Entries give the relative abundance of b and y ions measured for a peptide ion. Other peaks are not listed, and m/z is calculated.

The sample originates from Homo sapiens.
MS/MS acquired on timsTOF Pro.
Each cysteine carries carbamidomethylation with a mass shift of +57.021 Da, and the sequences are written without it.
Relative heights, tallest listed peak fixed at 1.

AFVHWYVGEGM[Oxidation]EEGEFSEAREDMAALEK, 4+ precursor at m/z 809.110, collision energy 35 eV
1. 219.113;0.08 "b2"
2. 276.155;0.08 "y2"
3. 318.181;0.06 "b3"
4. 389.194;0.10 "y7²⁺"
5. 389.239;0.03 "y3"
6. 402.695;0.03 "b6²⁺"
7. 452.229;0.05 "b7²⁺"
8. 455.240;0.03 "b4"
9. 460.277;0.08 "y4"
10. 480.740;0.07 "b8²⁺"
11. 531.314;0.13 "y5"
12. 531.766;0.05 "y9²⁺"
13. 545.261;0.13 "b9²⁺"
14. 567.285;0.11 "y10²⁺"
15. 573.772;0.16 "b10²⁺"
16. 631.806;0.12 "y11²⁺"
17. 641.319;0.14 "b5"
18. 647.290;0.05 "b11²⁺"
19. 662.354;0.02 "y6"
20. 675.322;0.17 "y12²⁺"
21. 711.811;0.12 "b12²⁺"
22. 748.856;0.34 "y13²⁺"
23. 776.332;0.10 "b13²⁺"
24. 777.381;0.04 "y7"
25. 804.383;0.16 "b6"
26. 804.843;0.16 "b14²⁺"
27. 813.377;0.12 "y14²⁺"
28. 841.888;1.00 "y15²⁺"
29. 869.364;0.05 "b15²⁺"
30. 903.451;0.40 "b7"
31. 906.409;0.20 "y16²⁺"
32. 906.424;0.07 "y8"
33. 960.473;0.10 "b8"
34. 970.931;0.36 "y17²⁺"
35. 1044.448;0.17 "y18²⁺"
36. 1062.525;0.06 "y9"
37. 1072.959;0.11 "y19²⁺"
38. 1089.515;0.14 "b9"
39. 1133.562;0.02 "y10"
40. 1137.480;0.04 "y20²⁺"
41. 1146.537;0.07 "b10"
42. 1164.505;0.04 "b20²⁺"
43. 1165.991;0.09 "y21²⁺"
44. 1215.525;0.05 "y22²⁺"
45. 1293.572;0.02 "b11"
46. 1349.637;0.03 "y12"
47. 1422.615;0.03 "b12"
48. 1479.639;0.04 "b26²⁺"

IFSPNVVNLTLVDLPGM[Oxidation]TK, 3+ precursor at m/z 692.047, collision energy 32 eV
1. 395.196;0.29 "y3"
2. 549.270;1.00 "y5"
3. 658.356;0.41 "b6"
4. 659.358;0.44 "y12²⁺"
5. 662.354;0.50 "y6"
6. 757.424;0.20 "b7"
7. 777.381;0.24 "y7"
8. 871.467;0.51 "b8"
9. 876.450;0.24 "y8"
10. 907.490;0.36 "y17²⁺"
11. 984.551;0.25 "b9"
12. 989.534;0.20 "y9"
13. 1085.599;0.12 "b10"
14. 1090.581;0.42 "y10"

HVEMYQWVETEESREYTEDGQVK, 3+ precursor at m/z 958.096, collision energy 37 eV
1. 237.135;0.08 "b2"
2. 366.177;1.00 "b3"
3. 431.261;0.57 "y4"
4. 788.340;0.57 "b6"
5. 835.879;0.36 "y14²⁺"
6. 900.400;0.52 "y15²⁺"
7. 1042.974;0.44 "y17²⁺"
8. 1202.530;0.47 "b9"
9. 1254.055;0.48 "y20²⁺"
10. 1368.111;0.21 "y22²⁺"

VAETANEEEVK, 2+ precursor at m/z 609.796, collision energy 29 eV
1. 246.181;0.64 "y2"
2. 300.155;0.54 "b3"
3. 375.224;0.42 "y3"
4. 401.203;0.49 "b4"
5. 504.266;1.00 "y4"
6. 586.283;0.56 "b6"
7. 633.309;0.33 "y5"
8. 715.326;0.28 "b7"
9. 747.352;0.73 "y6"
10. 818.389;0.49 "y7"
11. 919.437;0.59 "y8"
12. 1048.479;0.46 "y9"
13. 1072.479;0.51 "b10"
14. 1119.516;0.43 "y10"

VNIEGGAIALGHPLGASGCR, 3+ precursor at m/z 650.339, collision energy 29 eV
1. 214.119;0.64 "b2"
2. 327.203;0.46 "b3"
3. 409.203;0.56 "y8²⁺"
4. 456.245;0.84 "b4"
5. 477.732;0.36 "y9²⁺"
6. 479.203;0.42 "y4"
7. 506.243;0.61 "y10²⁺"
8. 513.267;0.26 "b5"
9. 550.240;0.13 "y5"
10. 562.785;0.26 "y11²⁺"
11. 570.288;0.29 "b6"
12. 598.304;0.52 "y12²⁺"
13. 607.262;0.44 "y6"
14. 641.325;0.35 "b7"
15. 654.846;0.24 "y13²⁺"
16. 690.364;0.51 "y14²⁺"
17. 718.875;0.57 "y15²⁺"
18. 720.346;0.59 "y7"
19. 747.386;0.96 "y16²⁺"
20. 754.409;0.30 "b8"
21. 811.907;0.68 "y17²⁺"
22. 817.398;1.00 "y8"
23. 868.449;0.51 "y18²⁺"
24. 925.471;0.54 "y19²⁺"
25. 954.457;0.15 "y9"
26. 1011.479;0.47 "y10"
27. 1195.600;0.04 "y12"
28. 1308.684;0.45 "y13"
29. 1379.721;0.28 "y14"

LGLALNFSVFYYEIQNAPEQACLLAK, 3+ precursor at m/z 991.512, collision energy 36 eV
1. 331.234;0.35 "y3"
2. 444.318;0.51 "y4"
3. 466.747;0.65 "y8²⁺"
4. 468.318;0.37 "b5"
5. 515.273;1.00 "y9²⁺"
6. 550.792;0.85 "y10²⁺"
7. 604.349;0.32 "y5"
8. 607.814;0.48 "y11²⁺"
9. 671.843;0.48 "y12²⁺"
10. 675.386;0.47 "y6"
11. 729.429;0.42 "b7"
12. 803.444;0.59 "y7"
13. 874.438;0.20 "y15²⁺"
14. 915.530;0.45 "b9"
15. 1029.504;0.72 "y17²⁺"
16. 1029.540;0.52 "y9"
17. 1062.598;0.40 "b10"
18. 1100.577;0.16 "y10"
19. 1214.620;0.26 "y11"
20. 1225.662;0.31 "b11"
21. 1253.110;0.28 "y21²⁺"
22. 1342.678;0.14 "y12"

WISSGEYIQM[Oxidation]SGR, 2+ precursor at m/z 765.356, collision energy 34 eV
1. 300.171;0.63 "b2"
2. 387.203;0.45 "b3"
3. 466.208;0.28 "y4"
4. 474.235;0.51 "b4"
5. 531.256;0.46 "b5"
6. 594.266;1.00 "y5"
7. 660.299;0.58 "b6"
8. 707.350;0.45 "y6"
9. 823.362;0.68 "b7"
10. 870.414;0.37 "y7"
11. 936.446;0.72 "b8"
12. 999.456;0.23 "y8"
13. 1056.478;0.52 "y9"
14. 1143.510;0.39 "y10"
15. 1230.542;0.52 "y11"
16. 1343.626;0.27 "y12"

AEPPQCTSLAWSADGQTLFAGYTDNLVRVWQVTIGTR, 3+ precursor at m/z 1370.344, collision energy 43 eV
1. 333.188;0.76 "y3"
2. 523.251;0.37 "b5"
3. 771.449;1.00 "y13²⁺"
4. 784.329;0.50 "b7"
5. 984.445;0.28 "b9"
6. 1055.483;0.49 "b10"

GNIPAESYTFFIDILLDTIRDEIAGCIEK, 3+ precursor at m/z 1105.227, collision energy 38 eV
1. 276.155;0.20 "y2"
2. 285.156;1.00 "b3"
3. 339.168;0.13 "y6²⁺"
4. 382.208;0.26 "b4"
5. 389.239;0.09 "y3"
6. 453.246;0.30 "b5"
7. 549.270;0.08 "y4"
8. 582.288;0.43 "b6"
9. 606.292;0.09 "y5"
10. 669.320;0.29 "b7"
11. 677.329;0.11 "y6"
12. 702.861;0.20 "y12²⁺"
13. 760.375;0.08 "y13²⁺"
14. 790.413;0.08 "y7"
15. 816.917;0.19 "y14²⁺"
16. 832.384;0.34 "b8"
17. 873.459;0.37 "y15²⁺"
18. 919.455;0.10 "y8"
19. 930.001;0.09 "y16²⁺"
20. 933.431;0.28 "b9"
21. 987.514;0.27 "y17²⁺"
22. 1034.482;0.02 "y9"
23. 1044.056;0.30 "y18²⁺"
24. 1080.500;0.20 "b10"
25. 1117.590;0.24 "y19²⁺"
26. 1140.599;0.10 "b20²⁺"
27. 1191.125;0.15 "y20²⁺"
28. 1198.113;0.15 "b21²⁺"
29. 1227.568;0.03 "b11"
30. 1241.649;0.20 "y21²⁺"
31. 1303.667;0.09 "y11"
32. 1323.180;0.09 "y22²⁺"
33. 1340.652;0.09 "b12"
34. 1366.696;0.09 "y23²⁺"
35. 1404.715;0.03 "y12"
36. 1431.218;0.23 "y24²⁺"
37. 1466.736;0.03 "y25²⁺"
38. 1515.262;0.09 "y26²⁺"
39. 1519.742;0.05 "y13"
40. 1568.763;0.05 "b14"
41. 1632.826;0.02 "y14"
42. 1681.847;0.03 "b15"